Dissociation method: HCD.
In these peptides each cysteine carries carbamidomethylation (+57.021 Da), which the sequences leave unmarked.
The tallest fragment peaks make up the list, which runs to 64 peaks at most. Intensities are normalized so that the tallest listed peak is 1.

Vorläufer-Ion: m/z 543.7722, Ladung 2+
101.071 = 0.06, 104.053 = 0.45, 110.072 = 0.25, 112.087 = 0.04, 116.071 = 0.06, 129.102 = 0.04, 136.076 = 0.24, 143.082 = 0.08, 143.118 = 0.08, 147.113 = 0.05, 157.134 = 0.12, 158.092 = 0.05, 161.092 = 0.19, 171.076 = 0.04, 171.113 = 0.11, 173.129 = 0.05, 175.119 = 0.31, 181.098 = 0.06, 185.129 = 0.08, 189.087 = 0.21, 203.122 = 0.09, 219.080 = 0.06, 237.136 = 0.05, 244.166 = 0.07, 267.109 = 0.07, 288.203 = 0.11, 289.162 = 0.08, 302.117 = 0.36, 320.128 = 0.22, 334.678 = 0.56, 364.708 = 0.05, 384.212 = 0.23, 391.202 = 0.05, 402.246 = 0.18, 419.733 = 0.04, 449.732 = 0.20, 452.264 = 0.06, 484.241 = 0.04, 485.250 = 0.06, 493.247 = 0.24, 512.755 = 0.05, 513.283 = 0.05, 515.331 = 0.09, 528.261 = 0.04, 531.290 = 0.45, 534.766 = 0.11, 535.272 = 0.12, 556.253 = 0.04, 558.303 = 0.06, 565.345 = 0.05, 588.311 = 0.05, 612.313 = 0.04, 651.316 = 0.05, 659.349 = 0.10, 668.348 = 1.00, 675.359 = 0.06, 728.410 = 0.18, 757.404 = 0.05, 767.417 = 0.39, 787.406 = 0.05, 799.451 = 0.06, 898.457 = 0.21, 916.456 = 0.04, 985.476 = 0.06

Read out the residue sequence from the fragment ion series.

With m/z 543.7722 and charge 2+, the precursor has a neutral mass of 1085.530 Da.

The y series is read from the C-terminus and starts from water plus a proton (19.018):
y1 175.119: +156.101 = R
y2 289.162: +114.043 = N
y3 402.246: +113.084 = L/I
y4 531.290: +129.044 = E
y5 668.348: +137.058 = H
y6 767.417: +99.069 = V
y7 898.457: +131.040 = M
Last y ion to whole peptide (MH+): 188.08 = a gap consistent with G + M, or S + T

Beginning at a proton (1.007), read the b ions from the N-terminus:
b2 189.087: +188.080 = a gap consistent with G + M, or S + T
b3 320.128: +131.041 = M
b5 556.253: +236.125 = a gap consistent with H + V

Combined: <188.080>MVHELNR. These steps give only the mass of each gap. Any L could be I.

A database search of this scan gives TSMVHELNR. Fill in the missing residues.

188.080 = TS (calculated 188.080)
Calculated mass 1085.529 Da; observed 1085.530 Da.

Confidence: 0.99
Marked peaks: 104.053 Imm-M, 110.072 Imm-H, 112.087 Imm-R-NH3, 158.092 y1-NH3, 161.092 a2, 171.076 b2-H2O, 175.119 y1, 189.087 b2, 219.080 int. SM, 237.136 int. VH, 267.109 int. HE, 289.162 y2, 302.117 b3-H2O, 320.128 b3, 334.678 y5++, 384.212 y6++, 402.246 y3, 449.732 y7++, 484.241 y8-H2O++, 493.247 y8++, 513.283 y4-H2O, 528.261 a5, 531.290 y4, 534.766 prec-H2O++, 535.272 prec-H2O++ isotope, 556.253 b5, 651.316 y5-NH3, 668.348 y5, 767.417 y6, 898.457 y7